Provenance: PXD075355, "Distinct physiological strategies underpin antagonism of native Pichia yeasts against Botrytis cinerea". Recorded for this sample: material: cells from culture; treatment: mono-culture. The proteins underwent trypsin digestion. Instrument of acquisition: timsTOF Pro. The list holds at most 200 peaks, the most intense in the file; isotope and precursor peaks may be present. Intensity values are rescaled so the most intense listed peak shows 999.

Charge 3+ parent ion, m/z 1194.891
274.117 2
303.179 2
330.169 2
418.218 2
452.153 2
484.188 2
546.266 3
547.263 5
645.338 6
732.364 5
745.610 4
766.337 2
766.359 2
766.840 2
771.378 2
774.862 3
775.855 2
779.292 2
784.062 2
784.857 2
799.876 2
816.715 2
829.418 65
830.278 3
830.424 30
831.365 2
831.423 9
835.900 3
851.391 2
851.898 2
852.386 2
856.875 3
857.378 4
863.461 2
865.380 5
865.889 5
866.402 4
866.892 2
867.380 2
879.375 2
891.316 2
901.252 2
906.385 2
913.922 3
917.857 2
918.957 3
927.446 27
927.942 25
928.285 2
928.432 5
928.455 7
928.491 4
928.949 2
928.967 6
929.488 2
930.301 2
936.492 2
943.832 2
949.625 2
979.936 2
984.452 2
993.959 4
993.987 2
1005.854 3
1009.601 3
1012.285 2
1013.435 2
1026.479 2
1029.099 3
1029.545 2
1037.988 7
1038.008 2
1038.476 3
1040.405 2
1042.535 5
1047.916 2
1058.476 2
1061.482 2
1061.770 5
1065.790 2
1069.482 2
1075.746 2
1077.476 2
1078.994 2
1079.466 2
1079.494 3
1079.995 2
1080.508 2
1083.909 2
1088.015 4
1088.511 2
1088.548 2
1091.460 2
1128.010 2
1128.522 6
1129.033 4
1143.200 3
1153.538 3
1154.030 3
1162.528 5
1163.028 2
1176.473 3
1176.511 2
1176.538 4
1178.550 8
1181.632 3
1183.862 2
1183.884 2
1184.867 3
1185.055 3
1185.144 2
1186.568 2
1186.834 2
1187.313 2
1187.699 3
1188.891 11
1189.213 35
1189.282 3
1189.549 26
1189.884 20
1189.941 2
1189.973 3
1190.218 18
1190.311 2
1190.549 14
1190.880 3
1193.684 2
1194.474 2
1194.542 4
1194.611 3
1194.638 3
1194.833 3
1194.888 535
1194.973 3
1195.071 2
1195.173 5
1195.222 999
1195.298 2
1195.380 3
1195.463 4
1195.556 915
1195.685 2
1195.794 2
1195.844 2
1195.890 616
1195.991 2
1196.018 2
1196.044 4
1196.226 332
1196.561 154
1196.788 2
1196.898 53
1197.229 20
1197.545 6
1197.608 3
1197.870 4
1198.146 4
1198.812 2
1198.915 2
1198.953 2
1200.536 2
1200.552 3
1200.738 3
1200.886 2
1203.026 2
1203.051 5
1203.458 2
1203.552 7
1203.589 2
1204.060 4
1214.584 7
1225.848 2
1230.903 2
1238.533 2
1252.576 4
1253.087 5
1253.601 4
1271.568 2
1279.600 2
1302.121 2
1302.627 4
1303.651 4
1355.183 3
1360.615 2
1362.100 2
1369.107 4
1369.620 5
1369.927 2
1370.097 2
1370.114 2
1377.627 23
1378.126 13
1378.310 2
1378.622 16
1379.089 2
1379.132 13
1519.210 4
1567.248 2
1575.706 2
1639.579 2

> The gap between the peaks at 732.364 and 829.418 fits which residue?
Delta = 97.054; match: proline (P) (residue mass 97.053).

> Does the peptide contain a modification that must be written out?
The answer is yes: carbamidomethylation on C3.

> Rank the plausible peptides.
#1 QYC[+57.0215]GDKDIVVTETGYPSAGNVNGDNVPSVENQR [very high]

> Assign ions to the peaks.
- parent^3, 1194.888
- y7, 829.418
- parent-17^3, 1189.213
- y7 M+1, 830.424
- y18^2, 927.446
- parent-17^3 M+1, 1189.549
- y18^2 M+1, 927.942
- b26^2, 1377.627
- parent-17^3 M+2, 1189.884
- parent-17^3 M+3, 1190.218
- b26^2 M+2, 1378.622
- b26^2 M+3, 1379.132
- b26^2 M+1, 1378.126
- parent-18^3, 1188.891
- y7 M+2, 831.423
- b10, 1178.550
- y11, 1214.584
- y23^2 M+1, 1203.552
- y11-17, 1197.545
- y5, 645.338
- y24^2 M+1, 1253.087
- b15^2, 865.380
- y9, 1042.535
- b15^2 M+1, 865.889
- b26-17^2 M+1, 1369.620
- y23^2, 1203.051
- y6, 732.364
- y8, 928.491
- b15-17^2 M+1, 857.378
- b22-17^2, 1176.538
- b29^2, 1519.210
- y24^2, 1252.576
- y25^2 M+1, 1302.627
- y21^2, 1088.015
- y23^2 M+2, 1204.060
- b26-17^2, 1369.107
- y21-18^2 M+1, 1079.494
- b14-18^2, 774.862
- b16^2, 913.922
- y4, 546.266
- b22^2, 1185.055
- b15-17^2, 856.875
- y8 M+1, 929.488
- y14^2, 771.378
- y21-18^2, 1078.994
- b9, 1079.466
- y25^2, 1302.121
- y15^2, 799.876
- b2-18, 274.117
- internal VTE, 330.169
- b18-17^2, 984.452
- y21^2 M+1, 1088.511
- b11, 1279.600
- y2, 303.179
- b26-17^2 M+2, 1370.114
- b3, 452.153
- b20-18^2, 1069.482
- b21^2, 1128.010
- b9-18, 1061.482
- y21-18^2 M+2, 1079.995

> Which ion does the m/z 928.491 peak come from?
What appears at m/z 928.491 is y8, namely the last 8 residues (VPSVENQR), charge 1+.

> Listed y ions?
y2, y4, y5, y6, y7, y8, y9, y11, y14, y15, y18, y21, y23, y24 and y25.

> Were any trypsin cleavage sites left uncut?
1: after K6.